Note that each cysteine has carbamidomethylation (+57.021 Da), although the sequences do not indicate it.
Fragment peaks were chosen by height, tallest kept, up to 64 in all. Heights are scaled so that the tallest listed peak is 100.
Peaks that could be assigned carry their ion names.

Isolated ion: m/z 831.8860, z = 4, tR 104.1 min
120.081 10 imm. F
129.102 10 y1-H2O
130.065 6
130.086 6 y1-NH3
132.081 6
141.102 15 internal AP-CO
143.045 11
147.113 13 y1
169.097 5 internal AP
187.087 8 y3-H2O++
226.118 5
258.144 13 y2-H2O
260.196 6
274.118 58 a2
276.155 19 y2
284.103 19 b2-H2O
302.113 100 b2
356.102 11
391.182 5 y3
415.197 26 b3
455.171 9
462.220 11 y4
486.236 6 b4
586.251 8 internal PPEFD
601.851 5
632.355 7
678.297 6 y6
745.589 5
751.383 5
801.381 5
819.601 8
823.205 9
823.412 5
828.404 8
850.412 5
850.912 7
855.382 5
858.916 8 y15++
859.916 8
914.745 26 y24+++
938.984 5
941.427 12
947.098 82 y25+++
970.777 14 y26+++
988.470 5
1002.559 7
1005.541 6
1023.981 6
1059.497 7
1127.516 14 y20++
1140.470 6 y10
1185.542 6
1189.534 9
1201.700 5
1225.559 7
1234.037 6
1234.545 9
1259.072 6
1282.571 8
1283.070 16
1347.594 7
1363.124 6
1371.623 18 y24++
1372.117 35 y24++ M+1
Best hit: DWIAPPEFDHAEAEARHLVFEADTDADEK
ID confidence: good
PTMs: none
Theoretical neutral mass: 3323.5007 Da
Precursor mass error: +4.3 ppm
Share of listed intensity explained: 66%
Cleavages seen: 12 of 28
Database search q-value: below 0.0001
Protein: Reticulocalbin-3 (LOC113508566, A0A7E5X2Q6)
Position in protein: 263-291
Organism: Trichoplusia ni
Precursor neutral mass: 3323.515 Da
Order not fixed by the main ion series: D1-W2, P6-D9, H10-E14, A15-V19, F20-D23, T24-D25

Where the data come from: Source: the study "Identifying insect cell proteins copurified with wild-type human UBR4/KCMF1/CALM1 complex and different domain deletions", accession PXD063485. Organism of origin: Trichoplusia ni. Sample conditions: strain: High Five cells; material: purified recombinant human UBR4/KCMF1/CALM1 complex with copurified insect proteins; extract: HisTrap affinity and size-exclusion purification. The digest was prepared with trypsin. Fragment spectra were generated by HCD and measured on Orbitrap Exploris 480.